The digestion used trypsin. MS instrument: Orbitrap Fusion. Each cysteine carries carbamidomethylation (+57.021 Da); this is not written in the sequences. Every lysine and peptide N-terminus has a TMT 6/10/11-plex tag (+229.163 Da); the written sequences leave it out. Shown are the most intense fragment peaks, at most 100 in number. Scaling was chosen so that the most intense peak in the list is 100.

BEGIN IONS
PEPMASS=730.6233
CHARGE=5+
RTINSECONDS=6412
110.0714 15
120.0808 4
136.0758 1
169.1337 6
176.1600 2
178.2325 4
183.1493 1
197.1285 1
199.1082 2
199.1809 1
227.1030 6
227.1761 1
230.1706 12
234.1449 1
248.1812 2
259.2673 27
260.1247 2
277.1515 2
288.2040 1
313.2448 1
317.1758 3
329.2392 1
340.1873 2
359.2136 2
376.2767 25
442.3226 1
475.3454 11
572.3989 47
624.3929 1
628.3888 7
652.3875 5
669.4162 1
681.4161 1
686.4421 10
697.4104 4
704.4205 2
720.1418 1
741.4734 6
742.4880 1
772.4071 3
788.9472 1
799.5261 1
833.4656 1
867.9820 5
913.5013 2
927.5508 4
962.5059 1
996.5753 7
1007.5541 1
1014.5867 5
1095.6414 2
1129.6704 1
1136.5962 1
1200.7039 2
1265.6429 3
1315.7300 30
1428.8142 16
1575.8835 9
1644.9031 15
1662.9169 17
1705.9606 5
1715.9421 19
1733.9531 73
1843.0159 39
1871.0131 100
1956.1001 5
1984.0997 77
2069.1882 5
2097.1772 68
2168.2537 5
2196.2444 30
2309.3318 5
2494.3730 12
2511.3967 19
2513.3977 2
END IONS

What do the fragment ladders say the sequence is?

The precursor at m/z 730.6233, charge 5+, has a neutral mass of 3648.080 Da.

y series from the C-terminal end, starting value H2O + H+ (19.018):
y1 376.2767: +357.2589 = K(+229.16)
y2 475.3454: +99.0687 = V
y3 572.3989: +97.0535 = P
y4 686.4421: +114.0432 = N
y5 799.5261: +113.0840 = L/I
Remainder from the last y ion to MH+: 2849.56 = a gap, not read here

b series, read from the N-terminus, starting from a proton (1.007):
b1 359.2136: +358.2063 = E with the terminal +229.16
b 772.4071: +413.1935 = a gap, not read here
b 1129.6704: +357.2633 = K(+229.16)
b 1200.7039: +71.0335 = A
b 1315.7300: +115.0261 = D
b 1428.8142: +113.0842 = L/I
b 1575.8835: +147.0693 = F
b 1662.9169: +87.0334 = S
b 1733.9531: +71.0362 = A
b 1871.0131: +137.0600 = H
b 1984.0997: +113.0866 = L/I
b 2097.1772: +113.0775 = L/I
b 2196.2444: +99.0672 = V
b 2309.3318: +113.0874 = L/I
b 2511.3967: +202.0649 = a gap that fits A + M, or D + S (order open)

From b 2511.3967, y 799.5261 and the neutral mass: 339.17 = a gap, not read here

Together the steps give E(413.1935 Da)KADLFSAHLLVL(202.0649 Da)(339.17 Da)LNPVK, with each open stretch written as its mass. Each L may be isoleucine.

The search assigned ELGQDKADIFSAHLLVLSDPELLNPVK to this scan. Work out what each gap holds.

- LGQD: calculated 413.191, observed 413.1935
- SD: calculated 202.059, observed 202.0649
- PEL: calculated 339.179, observed 339.17
Whole peptide: calculated 3648.075 Da, measured 3648.080.

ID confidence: 0.99
Peak annotations: y1 +K (376.2767), y2 +V (475.3454), y3 +P (572.3989), y4 +N (686.4421), y5 +L (799.5261), b1 +E (359.2136), b5 (772.4071), b6 +K (1129.6704), b7 +A (1200.7039), b8 +D (1315.7300), b9 +I (1428.8142), b10 +F (1575.8835), b11 +S (1662.9169), b12 +A (1733.9531), b13 +H (1871.0131), b14 +L (1984.0997), b15 +L (2097.1772), b16 +V (2196.2444), b17 +L (2309.3318), b19 +SD (2511.3967), y4-NH3 (669.4162), b11-H2O (1644.9031), b12-H2O (1715.9421), b19-NH3 (2494.3730), a12 (1705.9606), a13 (1843.0159), a14 (1956.1001), a15 (2069.1882), a16 (2168.2537), internal-PV-CO (169.1337), internal-PV (197.1285), internal-PE-CO (199.1082), internal-LL-CO (199.1809), internal-PE (227.1030), internal-LL (227.1761), internal-PEL (340.1873), H immonium (110.0714), F immonium (120.0808), intact tag (230.1706)